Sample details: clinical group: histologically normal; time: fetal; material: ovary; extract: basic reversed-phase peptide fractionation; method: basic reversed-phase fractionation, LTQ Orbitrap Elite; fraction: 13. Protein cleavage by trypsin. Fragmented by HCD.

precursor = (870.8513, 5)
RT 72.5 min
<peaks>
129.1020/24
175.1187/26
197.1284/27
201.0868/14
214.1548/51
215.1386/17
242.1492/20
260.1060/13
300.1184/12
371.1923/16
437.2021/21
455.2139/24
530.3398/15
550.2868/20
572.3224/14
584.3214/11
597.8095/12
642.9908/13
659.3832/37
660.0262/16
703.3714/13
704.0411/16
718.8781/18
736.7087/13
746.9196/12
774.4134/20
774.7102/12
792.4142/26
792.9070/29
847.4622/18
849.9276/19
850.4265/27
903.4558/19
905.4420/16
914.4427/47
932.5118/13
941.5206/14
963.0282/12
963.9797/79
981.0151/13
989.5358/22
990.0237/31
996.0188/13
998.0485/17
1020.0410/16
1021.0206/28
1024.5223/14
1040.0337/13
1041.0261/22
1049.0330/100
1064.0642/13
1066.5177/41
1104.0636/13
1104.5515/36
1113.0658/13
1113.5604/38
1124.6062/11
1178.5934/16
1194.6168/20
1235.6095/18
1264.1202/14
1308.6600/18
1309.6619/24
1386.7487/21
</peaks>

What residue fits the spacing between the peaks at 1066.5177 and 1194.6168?
gap=128.0991; residue=lysine (K); residue mass=128.0950

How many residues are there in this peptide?
37 residues in total.

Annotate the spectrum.
175.1187  y1 +R
530.3398  y4 +INK
659.3832  y5 +E
774.4134  y6 +D
903.4558  y7 +E
1066.5177  y8 +Y
1194.6168  y9 +K
597.8095  y9^2
1308.6600  y10 +N
718.8781  y11^2 +K
792.4142  y12^2 +F
849.9276  y13^2 +D
914.4427  y14^2 +E
963.9797  y15^2 +V
642.9908  y15^3
1049.0330  y17^2 +GL
1113.0658  y18^2 +Q
1178.5934  y19^2 +M
1235.6095  y20^2 +N
1264.1202  y21^2 +G
242.1492  b2 +QL
371.1923  b3 +E
998.0485  b18^2
905.4420  y14-H2O^2
1040.0337  y17-H2O^2
1104.0636  y18-H2O^2
1104.5515  y18-NH3^2
455.2139  b4-NH3
746.9196  b13-H2O^2
847.4622  b15-NH3^2
932.5118  b17-NH3^2
989.5358  b18-NH3^2
214.1548  a2
197.1284  int. TL-H2O
201.0868  int. EA
215.1386  int. TL
260.1060  int. MQ
850.4265  y13^2 M+1
1309.6619  y10 M+1

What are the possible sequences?
QLETLGQEKLKLEAELGNMQGLVEDFKNKYEDEINKR (secure, 99%)

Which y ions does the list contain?
y1, y4, y5, y6, y7, y8, y9, y10, y11, y12, y13, y14, y15, y17, y18, y19, y20 and y21.

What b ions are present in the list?
b2, b3 and b18.

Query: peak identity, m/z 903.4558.
You are looking at y7 at m/z 903.4558, which corresponds to the last 7 residues (EDEINKR), charge 1+.

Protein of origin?
Keratin, type II cytoskeletal 8 (KRT8, P05787), residues 150 to 186.